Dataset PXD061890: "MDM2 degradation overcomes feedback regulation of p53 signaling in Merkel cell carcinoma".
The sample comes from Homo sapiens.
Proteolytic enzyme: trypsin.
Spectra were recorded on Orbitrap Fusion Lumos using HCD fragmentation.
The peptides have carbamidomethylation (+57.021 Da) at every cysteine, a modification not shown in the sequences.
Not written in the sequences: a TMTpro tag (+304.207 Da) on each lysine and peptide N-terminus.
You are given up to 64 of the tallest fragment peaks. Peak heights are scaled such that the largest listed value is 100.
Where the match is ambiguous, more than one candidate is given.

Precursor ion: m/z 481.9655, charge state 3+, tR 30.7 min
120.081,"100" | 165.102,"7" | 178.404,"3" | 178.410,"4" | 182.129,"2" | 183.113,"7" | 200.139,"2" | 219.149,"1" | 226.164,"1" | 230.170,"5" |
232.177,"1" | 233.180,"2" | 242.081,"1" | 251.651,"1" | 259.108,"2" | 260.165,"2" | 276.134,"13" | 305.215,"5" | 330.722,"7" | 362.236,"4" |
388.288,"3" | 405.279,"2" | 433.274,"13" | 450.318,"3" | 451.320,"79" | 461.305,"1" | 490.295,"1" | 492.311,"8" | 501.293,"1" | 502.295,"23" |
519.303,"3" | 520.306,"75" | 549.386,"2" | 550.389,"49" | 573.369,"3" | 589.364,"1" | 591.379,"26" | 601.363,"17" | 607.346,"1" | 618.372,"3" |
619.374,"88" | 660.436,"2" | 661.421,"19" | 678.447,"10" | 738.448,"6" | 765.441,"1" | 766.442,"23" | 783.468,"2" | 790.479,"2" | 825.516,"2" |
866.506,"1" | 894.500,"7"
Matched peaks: y1 at 451.320, y1++ at 226.164, y2 at 550.389, y3 at 678.447, y4 at 825.516, b1 at 362.236, b2 at 433.274, b3 at 520.306, b4 at 619.374, b5 at 766.442, b6 at 894.500, y3-H2O at 660.436, y3-NH3 at 661.421, b3-H2O at 502.295, b4-H2O at 601.363, a2 at 405.279, a3 at 492.311, a4 at 591.379, a5 at 738.448, a6 at 866.506, internal FQ at 276.134, Imm-F at 120.081, tag ion at 305.215
Hits:
  GASVFQVK (0.99)
Mass error: +0.3 ppm
Explained intensity: 88%
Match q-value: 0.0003
From protein: m-AAA protease-interacting protein 1, mitochondrial (MAIP1, Q8WWC4)
Location: 242-249
Residues whose order the peaks leave open: none